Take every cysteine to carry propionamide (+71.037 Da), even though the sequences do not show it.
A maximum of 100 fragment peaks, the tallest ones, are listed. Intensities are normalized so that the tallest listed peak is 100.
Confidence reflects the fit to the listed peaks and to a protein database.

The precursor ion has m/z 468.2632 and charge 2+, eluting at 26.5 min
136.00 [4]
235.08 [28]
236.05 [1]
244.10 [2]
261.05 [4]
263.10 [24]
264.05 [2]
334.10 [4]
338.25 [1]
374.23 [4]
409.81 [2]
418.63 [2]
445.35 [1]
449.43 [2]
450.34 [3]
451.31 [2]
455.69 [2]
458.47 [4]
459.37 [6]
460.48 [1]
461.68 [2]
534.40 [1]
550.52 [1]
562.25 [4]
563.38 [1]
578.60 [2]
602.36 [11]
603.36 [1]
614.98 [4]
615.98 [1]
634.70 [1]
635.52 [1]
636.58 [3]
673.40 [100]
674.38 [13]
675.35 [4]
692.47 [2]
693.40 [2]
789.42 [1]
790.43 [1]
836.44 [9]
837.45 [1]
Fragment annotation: {"261.05": "y2", "374.23": "y3", "602.36": "y5", "673.40": "y6", "836.44": "y7", "263.10": "b2", "334.10": "b3", "562.25": "b5", "675.35": "b6", "235.08": "a2", "459.37": "precursor-H2O(2+)", "136.00": "immonium Y", "563.38": "b5 isotope", "603.36": "y5 isotope", "674.38": "y6 isotope", "837.45": "y7 isotope"}
Match: VYAEVLNK
How sure: high
Could also be: none found
PTMs: none
Matched intensity: 82%
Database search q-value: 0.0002
Neutral mass: 934.512 Da
Order taken from the database: E4-V5, N7-K8

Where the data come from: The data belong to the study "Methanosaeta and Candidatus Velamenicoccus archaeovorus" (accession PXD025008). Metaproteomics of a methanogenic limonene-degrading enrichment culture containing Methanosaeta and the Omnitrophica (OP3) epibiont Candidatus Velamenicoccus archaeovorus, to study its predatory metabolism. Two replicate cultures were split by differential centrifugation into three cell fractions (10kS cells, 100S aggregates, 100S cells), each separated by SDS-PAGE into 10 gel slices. Sample details: run type: fraction series; organism: Methanosaeta and Candidatus Velamenicoccus archaeovorus (enrichment culture); material: cells; medium: methanogenic medium with limonene as carbon source; extract: 10 000 S pellet (10kS cells); fraction: gel slice 04. Digestion was done with trypsin. Instrument used: LTQ Orbitrap Velos. Fragmentation used: CID. Low-resolution MS/MS; allow 0.5 m/z on fragment masses.